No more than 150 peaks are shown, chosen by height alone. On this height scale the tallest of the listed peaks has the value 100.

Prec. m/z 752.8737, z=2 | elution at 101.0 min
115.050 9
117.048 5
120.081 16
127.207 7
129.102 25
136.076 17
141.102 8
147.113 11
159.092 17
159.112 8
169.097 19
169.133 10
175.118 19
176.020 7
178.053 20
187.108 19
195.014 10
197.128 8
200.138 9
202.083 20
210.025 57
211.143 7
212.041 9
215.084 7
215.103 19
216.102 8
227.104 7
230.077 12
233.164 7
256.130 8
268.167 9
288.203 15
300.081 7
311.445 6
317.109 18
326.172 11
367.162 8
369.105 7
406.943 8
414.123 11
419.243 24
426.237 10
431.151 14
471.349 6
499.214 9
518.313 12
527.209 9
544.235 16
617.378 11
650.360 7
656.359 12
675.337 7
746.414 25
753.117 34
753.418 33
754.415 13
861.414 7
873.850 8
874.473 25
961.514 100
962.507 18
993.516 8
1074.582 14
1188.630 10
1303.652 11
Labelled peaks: 961.514 (y8), 746.414 (y6), 874.473 (y7), 419.243 (y3), 202.083 (b2), 175.118 (y1), 317.109 (b3), 544.235 (b5), 288.203 (y2), 1074.582 (y9), 431.151 (b4), 230.077 (ND internal), 518.313 (y4), 617.378 (y5), 414.123 (b4-NH3), 1303.652 (y11), 1188.630 (y10), 527.209 (b5-NH3), 300.081 (b3-NH3)
Candidates:
  SNDNLSQEVVMLR [99%]
PTMs: none | Formula: C61H105N19O23S | Monoisotopic mass: 1503.7351 Da | Error: -1.5 ppm | Explained intensity: 39% | Bond coverage: 11 of 12

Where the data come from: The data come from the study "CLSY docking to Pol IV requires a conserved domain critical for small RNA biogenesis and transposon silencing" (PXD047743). The analysed material came from Arabidopsis thaliana. Flower tissue immunoprecipitation, methanol/ammonium acetate precipitation, reduction, alkylation, trypsin digestion; Easy-nanoLC-1000 coupled to Q-Exactive Plus, data-dependent acquisition, 160 min gradient. Sample conditions: material: flowers, immunoprecipitated. Digestion was done with trypsin.